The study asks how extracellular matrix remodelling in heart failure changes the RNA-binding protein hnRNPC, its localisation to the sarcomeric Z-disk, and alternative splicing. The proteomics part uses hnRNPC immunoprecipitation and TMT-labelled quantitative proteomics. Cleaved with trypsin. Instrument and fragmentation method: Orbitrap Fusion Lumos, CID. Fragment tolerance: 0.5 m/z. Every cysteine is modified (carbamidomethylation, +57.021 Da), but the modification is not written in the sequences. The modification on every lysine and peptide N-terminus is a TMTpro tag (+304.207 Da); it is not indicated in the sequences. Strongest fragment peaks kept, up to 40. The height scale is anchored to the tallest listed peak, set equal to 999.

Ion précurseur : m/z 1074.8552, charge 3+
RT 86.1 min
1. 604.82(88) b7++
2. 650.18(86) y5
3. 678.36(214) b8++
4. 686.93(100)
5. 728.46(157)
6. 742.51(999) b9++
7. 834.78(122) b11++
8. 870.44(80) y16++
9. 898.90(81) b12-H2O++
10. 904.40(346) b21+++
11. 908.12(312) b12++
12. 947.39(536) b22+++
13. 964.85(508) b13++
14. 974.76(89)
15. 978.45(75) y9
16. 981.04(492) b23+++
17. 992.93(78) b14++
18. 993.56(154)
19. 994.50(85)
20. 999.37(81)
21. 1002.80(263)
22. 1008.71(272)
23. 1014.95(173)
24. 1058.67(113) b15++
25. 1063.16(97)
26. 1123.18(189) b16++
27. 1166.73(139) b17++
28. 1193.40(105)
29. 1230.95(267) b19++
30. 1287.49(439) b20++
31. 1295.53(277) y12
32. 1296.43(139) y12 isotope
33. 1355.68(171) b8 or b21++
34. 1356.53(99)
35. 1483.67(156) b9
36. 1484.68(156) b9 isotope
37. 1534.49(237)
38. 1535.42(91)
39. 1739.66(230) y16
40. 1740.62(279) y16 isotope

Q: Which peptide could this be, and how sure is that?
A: FRCPETLFQPSFIGMESAGIHETTY
Est. probability: 99%